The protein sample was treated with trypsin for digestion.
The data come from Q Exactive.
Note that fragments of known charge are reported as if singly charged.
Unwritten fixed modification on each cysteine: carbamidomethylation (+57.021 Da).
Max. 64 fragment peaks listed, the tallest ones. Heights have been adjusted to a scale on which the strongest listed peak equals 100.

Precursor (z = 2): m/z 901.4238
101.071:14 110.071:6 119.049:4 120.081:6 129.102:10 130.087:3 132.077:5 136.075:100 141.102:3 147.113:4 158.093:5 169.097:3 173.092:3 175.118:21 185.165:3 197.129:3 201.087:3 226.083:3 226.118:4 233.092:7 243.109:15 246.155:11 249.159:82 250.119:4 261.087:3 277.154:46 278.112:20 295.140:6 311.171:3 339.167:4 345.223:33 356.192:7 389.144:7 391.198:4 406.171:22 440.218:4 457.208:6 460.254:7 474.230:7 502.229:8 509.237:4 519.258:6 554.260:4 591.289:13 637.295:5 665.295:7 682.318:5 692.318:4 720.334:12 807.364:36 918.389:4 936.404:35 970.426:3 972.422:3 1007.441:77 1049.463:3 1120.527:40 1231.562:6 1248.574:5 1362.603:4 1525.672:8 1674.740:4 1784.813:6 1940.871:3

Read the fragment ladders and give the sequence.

The precursor at m/z 901.4238, charge 2+, has a neutral mass of 1800.833 Da.

Start at 19.018 (water plus a proton) and follow the y series from the C-terminus:
y1 175.118: +156.100 = R
y2 246.155: +71.037 = A
y3 345.223: +99.068 = V
y4 460.254: +115.031 = D
y5 591.289: +131.035 = M
y6 720.334: +129.045 = E
y7 807.364: +87.030 = S
y8 936.404: +129.040 = E
y9 1007.441: +71.037 = A
y10 1120.527: +113.086 = L/I
y11 1248.574: +128.047 = Q
Remaining mass between the last y ion and MH+: 553.27 = residues not identified by this step

b series, N-terminal residue first, counted from a proton (1.007):
b2 277.154: +276.147 = tentatively L/I + Y, order unknown
b3 440.218: +163.064 = Y
b4 554.260: +114.042 = N
b5 682.318: +128.058 = Q

Result: {276.147}YNQLAESEMDVAR, incomplete where a mass is shown. L = Leu or Ile.

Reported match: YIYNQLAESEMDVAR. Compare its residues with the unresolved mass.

276.147 Da is YI, whose residues add up to 276.147.
Total: 1800.835 Da calculated, 1800.833 Da from the precursor.

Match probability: 0.99
Assignments: 101.07 imm(Q), 136.08 imm(Y), 158.09 y1-NH3, 173.09 int(AE-CO), 175.12 y1, 201.09 int(AE), 243.11 int(NQ), 246.16 y2, 249.16 a2, 250.12 int(YN-CO), 261.09 int(EM), 277.15 b2, 278.11 int(YN), 345.22 y3, 356.19 int(NQL), 391.20 int(IYN), 406.17 int(YNQ), 440.22 b3, 460.25 y4, 519.26 int(IYNQ), 554.26 b4, 591.29 y5, 665.30 b5-NH3, 682.32 b5, 720.33 y6, 807.36 y7, 918.39 y8-H2O, 936.40 y8, 1007.44 y9, 1120.53 y10, 1231.56 y11-NH3, 1248.57 y11